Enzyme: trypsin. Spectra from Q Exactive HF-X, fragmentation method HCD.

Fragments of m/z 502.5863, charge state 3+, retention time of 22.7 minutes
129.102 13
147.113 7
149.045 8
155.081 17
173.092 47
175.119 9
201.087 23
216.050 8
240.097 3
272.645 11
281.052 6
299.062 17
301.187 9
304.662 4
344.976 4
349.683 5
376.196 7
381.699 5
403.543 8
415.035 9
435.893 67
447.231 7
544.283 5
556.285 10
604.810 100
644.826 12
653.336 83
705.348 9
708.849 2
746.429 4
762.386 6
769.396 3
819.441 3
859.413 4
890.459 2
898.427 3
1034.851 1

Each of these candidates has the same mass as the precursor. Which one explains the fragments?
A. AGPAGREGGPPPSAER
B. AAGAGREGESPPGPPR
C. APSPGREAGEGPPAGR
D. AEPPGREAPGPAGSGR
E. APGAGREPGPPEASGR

Pick D, AEPPGREAPGPAGSGR. Matches (b and y ions) = 1 for A, 2 for B, 1 for C, 12 for D and 2 for E.

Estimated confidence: 0.99
Peak identities: {"155.081": "PG internal", "173.092": "a2", "175.119": "y1", "201.087": "b2", "272.645": "y6²⁺", "304.662": "b6²⁺", "349.683": "y8²⁺", "376.196": "y4", "403.543": "y13³⁺", "435.893": "y14³⁺", "447.231": "y5", "544.283": "y6", "556.285": "y12²⁺", "604.810": "y13²⁺", "644.826": "y14-NH3²⁺", "653.336": "y14²⁺", "708.849": "y15-H2O²⁺", "769.396": "y9"}